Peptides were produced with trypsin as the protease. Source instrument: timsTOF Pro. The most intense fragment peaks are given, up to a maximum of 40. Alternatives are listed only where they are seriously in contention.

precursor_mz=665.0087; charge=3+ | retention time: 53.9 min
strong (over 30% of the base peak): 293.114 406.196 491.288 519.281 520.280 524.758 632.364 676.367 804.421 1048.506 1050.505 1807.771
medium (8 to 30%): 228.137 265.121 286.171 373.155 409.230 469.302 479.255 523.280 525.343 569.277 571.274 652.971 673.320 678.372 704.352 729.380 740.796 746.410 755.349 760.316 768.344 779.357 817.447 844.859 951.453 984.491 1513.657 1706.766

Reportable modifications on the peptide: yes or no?
Yes (oxidation on M10).

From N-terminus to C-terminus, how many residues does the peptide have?
The peptide is 17 residues long.

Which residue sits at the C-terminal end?
It is lysine (K).

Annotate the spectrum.
676.367 (y6), 804.421 (y7), 951.453 (y8), 1048.506 (y9), 524.758 (y9^2), 293.114 (b2), 406.196 (b3), 519.281 (b4), 632.364 (b5), 746.410 (b6), 817.447 (b7), 729.380 (b6-NH3), 265.121 (a2), 491.288 (a4), 373.155 (QPM[Oxidation] internal), 469.302 (ELLI internal), 569.277 (PM[Oxidation]QPV internal)

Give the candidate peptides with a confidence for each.
1) YELLINAQPM[Oxidation]QPVADFK - 99%